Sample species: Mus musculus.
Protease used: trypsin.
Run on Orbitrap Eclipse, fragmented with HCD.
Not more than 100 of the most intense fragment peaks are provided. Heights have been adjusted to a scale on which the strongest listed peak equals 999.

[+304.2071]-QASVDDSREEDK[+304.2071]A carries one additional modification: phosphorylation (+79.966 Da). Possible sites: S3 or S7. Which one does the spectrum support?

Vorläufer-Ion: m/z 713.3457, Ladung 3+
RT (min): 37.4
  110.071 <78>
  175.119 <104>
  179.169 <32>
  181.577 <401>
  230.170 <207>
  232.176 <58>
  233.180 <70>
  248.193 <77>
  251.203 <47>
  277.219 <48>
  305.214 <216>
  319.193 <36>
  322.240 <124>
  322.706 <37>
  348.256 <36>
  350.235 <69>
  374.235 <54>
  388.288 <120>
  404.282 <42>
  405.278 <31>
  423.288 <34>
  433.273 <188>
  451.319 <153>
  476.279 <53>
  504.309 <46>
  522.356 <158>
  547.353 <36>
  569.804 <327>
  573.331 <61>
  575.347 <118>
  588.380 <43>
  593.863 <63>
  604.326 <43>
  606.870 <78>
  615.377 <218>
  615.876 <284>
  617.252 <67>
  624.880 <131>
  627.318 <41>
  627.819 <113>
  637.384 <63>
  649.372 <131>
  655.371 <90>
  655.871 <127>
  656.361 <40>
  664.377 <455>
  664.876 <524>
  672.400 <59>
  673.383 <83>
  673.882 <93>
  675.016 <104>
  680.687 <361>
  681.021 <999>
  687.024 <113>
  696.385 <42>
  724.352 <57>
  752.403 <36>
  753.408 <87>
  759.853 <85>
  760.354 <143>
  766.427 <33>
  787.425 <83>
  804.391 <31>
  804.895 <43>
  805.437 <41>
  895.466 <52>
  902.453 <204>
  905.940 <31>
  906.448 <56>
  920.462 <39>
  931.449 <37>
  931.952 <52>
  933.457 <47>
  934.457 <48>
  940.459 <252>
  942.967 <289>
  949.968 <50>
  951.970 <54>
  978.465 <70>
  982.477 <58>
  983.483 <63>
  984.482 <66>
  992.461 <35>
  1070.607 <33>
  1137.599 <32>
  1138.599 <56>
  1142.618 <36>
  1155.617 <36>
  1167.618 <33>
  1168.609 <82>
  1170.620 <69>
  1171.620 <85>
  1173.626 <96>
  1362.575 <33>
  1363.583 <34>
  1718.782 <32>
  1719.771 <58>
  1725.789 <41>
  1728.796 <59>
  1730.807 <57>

With the modification on S3 there is a fit to y7²⁺ at 569.804, y8²⁺ at 627.318 and y7 at 1138.599; with it on S7 there is not. S3 bears the modification, and the peptide is [+304.2071]-QAS[+79.9663]VDDSREEDK[+304.2071]A.

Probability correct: 98%
Assignments: whole tag 305.214, y3²⁺ 319.193, a1 405.278, b1 433.273, b2 504.309, y2 522.356, y7²⁺ 569.804, b3-H3PO4 573.331, y8²⁺ 627.318, y3 637.384, b4-H3PO4 672.400, p-H3PO4³⁺ 680.687, b11-H3PO4²⁺ 759.853, b11-H3PO4²⁺ isotope 760.354, y4 766.427, b5-H3PO4 787.425, y12-H3PO4²⁺ 804.391, y12-H3PO4²⁺ isotope 804.895, y5 895.466, b6-H3PO4 902.453, y7 1138.599